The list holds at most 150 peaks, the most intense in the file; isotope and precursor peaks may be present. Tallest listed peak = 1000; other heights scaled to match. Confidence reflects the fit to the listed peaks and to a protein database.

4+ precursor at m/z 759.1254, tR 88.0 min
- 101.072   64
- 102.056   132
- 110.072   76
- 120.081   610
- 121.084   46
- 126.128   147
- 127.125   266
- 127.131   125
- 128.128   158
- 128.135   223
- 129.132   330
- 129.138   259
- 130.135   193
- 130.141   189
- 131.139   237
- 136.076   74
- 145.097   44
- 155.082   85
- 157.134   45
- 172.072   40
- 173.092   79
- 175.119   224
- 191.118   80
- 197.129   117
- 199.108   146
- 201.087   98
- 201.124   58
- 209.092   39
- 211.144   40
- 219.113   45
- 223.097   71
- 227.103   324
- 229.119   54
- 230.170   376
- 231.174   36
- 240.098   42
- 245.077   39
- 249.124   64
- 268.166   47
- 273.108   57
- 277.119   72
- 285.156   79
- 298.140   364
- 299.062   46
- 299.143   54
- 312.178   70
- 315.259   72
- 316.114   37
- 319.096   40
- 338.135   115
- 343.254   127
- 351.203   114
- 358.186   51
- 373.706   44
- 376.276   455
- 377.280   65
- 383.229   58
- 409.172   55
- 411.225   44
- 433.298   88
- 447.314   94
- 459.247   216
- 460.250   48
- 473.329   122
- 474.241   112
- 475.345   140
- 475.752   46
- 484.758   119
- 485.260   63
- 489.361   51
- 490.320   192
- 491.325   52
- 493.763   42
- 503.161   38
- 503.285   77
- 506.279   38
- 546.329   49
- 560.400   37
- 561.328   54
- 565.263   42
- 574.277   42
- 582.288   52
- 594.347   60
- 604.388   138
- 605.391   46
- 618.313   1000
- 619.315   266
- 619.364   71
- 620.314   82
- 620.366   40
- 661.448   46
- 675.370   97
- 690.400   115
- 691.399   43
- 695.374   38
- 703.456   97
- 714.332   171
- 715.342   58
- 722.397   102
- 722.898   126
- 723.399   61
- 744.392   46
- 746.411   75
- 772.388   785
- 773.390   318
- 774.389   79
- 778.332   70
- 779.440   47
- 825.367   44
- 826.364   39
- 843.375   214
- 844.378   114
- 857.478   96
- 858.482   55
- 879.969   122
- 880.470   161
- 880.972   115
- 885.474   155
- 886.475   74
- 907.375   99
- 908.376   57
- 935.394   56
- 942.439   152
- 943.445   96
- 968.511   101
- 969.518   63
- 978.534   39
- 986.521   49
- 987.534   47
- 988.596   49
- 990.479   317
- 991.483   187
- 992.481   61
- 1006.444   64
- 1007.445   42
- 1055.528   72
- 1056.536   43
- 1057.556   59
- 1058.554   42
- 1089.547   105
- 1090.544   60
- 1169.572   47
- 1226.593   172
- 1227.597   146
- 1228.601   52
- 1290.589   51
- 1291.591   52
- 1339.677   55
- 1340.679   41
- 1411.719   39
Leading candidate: [TMT6plex]-IC[Carbamidomethyl]DPGLTAFEPEALGNLVEGM[Oxidation]DFHR
How sure: 99%
PTMs: a TMT 6/10/11-plex tag on the N-terminus, carbamidomethylation on C2 and oxidation on M21; Elemental formula: C130[13C]4H206N33[15N]O42S2; Monoisotopic mass: 3032.4575 Da; Precursor mass error: +4.9 ppm; Bond coverage: 15 of 24; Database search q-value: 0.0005; Protein: Calcium/calmodulin-dependent protein kinase type II subunit delta (Camk2d, Q6PHZ2); Species: Mus musculus; Residues the ladder does not order: P4-G5, F9-L14, G15-L17, G20-M21
Fragment annotation:
  102.056 Imm-E
  110.072 Imm-H
  120.081 Imm-F
  121.084 Imm-F isotope
  126.128 tag reporter
  127.125 tag reporter
  127.131 tag reporter
  128.128 tag reporter
  128.135 tag reporter
  129.132 tag reporter
  129.138 tag reporter
  130.135 tag reporter
  130.141 tag reporter
  131.139 tag reporter
  175.119 y1
  230.170 intact tag
  231.174 intact tag isotope
  268.166 int. PGL
  285.156 int. LGN
  298.140 int. PEA
  299.143 int. PEA isotope
  312.178 y2
  315.259 a1
  343.254 b1
  411.225 int. PEAL
  459.247 y3
  460.250 y3 isotope
  503.285 b2
  574.277 y4
  582.288 int. PEALGN
  618.313 b3
  619.315 b3 isotope
  620.314 b3 2nd isotope
  714.332 y6-64
  715.342 y6-64 isotope
  744.392 a5
  772.388 b5
  773.390 b5 isotope
  774.389 b5 2nd isotope
  778.332 y6
  843.375 y7-64
  844.378 y7-64 isotope
  857.478 a6
  858.482 a6 isotope
  885.474 b6
  886.475 b6 isotope
  907.375 y7
  908.376 y7 isotope
  942.439 y8-64
  943.445 y8-64 isotope
  968.511 b7-18
  969.518 b7-18 isotope
  986.521 b7
  1006.444 y8
  1007.445 y8 isotope
  1055.528 y9-64
  1056.536 y9-64 isotope
  1057.556 b8
  1058.554 b8 isotope
  1169.572 y10-64
  1226.593 y11-64
  1227.597 y11-64 isotope
  1228.601 y11-64 2nd isotope
  1290.589 y11
  1291.591 y11 isotope
  1339.677 y12-64
  1340.679 y12-64 isotope

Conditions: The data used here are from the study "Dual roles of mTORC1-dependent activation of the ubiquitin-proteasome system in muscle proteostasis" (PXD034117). The analysed material came from Mus musculus. Sample conditions: material: skeletal muscle. Digestion enzyme: trypsin. Mass spectrometer: Q Exactive HF.